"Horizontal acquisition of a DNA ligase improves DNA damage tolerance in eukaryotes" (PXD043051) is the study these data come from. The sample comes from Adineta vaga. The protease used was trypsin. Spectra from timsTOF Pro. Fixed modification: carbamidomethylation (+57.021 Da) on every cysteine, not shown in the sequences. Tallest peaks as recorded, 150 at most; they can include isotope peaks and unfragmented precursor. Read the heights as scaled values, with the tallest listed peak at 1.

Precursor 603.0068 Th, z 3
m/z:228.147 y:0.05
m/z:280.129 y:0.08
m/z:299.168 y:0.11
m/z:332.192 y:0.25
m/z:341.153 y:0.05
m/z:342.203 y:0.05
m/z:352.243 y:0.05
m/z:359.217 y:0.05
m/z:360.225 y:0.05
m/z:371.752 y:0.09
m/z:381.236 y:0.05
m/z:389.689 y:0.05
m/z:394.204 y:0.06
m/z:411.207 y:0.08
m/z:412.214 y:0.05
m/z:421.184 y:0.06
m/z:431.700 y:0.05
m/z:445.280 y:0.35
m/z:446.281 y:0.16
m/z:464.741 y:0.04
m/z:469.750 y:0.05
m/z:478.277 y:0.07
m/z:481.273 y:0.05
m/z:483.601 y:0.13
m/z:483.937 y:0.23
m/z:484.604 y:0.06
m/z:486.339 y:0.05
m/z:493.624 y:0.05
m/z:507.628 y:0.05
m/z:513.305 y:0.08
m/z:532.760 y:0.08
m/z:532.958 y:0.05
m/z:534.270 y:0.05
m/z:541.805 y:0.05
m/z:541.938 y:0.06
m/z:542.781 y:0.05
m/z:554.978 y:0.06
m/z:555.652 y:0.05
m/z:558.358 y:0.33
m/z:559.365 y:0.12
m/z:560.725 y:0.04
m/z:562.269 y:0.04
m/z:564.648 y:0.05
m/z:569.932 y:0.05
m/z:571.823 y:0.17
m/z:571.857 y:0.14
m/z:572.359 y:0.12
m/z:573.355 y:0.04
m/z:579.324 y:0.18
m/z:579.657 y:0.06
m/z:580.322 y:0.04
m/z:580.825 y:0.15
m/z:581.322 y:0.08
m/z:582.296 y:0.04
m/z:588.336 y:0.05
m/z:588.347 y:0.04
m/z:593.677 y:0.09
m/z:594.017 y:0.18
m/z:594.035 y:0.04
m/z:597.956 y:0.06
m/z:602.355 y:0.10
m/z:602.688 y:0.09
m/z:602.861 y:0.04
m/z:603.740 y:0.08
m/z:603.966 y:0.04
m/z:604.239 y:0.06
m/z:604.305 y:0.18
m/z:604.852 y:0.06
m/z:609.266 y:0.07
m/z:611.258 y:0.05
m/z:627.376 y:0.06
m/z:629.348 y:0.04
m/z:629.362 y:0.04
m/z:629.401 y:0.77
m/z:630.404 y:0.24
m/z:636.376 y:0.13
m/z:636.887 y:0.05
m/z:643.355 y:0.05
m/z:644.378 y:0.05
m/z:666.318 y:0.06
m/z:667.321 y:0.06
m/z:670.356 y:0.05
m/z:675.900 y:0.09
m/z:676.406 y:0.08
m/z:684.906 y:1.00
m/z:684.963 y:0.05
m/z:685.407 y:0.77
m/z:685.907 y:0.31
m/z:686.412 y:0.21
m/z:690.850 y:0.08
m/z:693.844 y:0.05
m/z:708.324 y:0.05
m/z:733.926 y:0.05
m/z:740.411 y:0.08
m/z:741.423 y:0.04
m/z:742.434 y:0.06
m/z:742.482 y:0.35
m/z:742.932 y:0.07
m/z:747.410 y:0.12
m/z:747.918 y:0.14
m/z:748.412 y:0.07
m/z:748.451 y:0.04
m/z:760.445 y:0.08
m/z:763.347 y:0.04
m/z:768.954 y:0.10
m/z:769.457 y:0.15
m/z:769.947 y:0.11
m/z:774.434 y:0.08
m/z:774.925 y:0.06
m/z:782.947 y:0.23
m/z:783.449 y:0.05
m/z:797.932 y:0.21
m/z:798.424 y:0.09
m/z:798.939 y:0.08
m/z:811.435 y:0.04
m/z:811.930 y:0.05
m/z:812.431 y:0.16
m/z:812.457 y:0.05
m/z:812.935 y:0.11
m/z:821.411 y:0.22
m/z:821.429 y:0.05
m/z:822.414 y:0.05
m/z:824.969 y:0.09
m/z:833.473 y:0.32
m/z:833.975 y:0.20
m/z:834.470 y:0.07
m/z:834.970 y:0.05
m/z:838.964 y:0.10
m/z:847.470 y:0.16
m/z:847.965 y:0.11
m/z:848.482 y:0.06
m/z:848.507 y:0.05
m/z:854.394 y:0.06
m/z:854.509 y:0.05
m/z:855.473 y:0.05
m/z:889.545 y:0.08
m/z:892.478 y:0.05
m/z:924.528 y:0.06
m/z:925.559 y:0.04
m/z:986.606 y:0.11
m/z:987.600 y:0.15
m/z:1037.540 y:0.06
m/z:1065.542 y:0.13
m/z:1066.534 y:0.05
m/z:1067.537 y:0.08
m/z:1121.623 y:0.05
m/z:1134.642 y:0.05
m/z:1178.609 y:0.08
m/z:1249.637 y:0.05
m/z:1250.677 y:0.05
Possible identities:
* VLEN[Ammonia-loss]PERPFLAILGGAK [0.90]
Chemical formula: C84H135N21O23
Cleavages seen: 12 of 16
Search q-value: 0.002
Neutral mass: 1805.999 Da
Peak annotations:
  684.906 y13++
  685.407 y13++ iso1
  629.401 y7+
  445.280 y5+
  742.482 y8+
  558.358 y6+
  685.907 y13++ iso2
  332.192 y4+
  630.404 y7+ iso1
  821.411 b7+
  686.412 y13++ iso3
  797.932 y15++
  446.281 y5+ iso1
  571.857 y11++
  1065.542 b9+
  636.376 y12++
  559.365 y6+ iso1
  572.359 y11++ iso1
  986.606 y10+
  675.900 y13-H2O++
  740.411 int(PERPFL)
  411.207 b7++
  1178.609 b10+
  889.545 y9+
  676.406 y13-H2O++ iso1
  627.376 y12-H2O++
  1037.540 a9+
  342.203 b3+
  822.414 b7+ iso1
  1249.637 b11+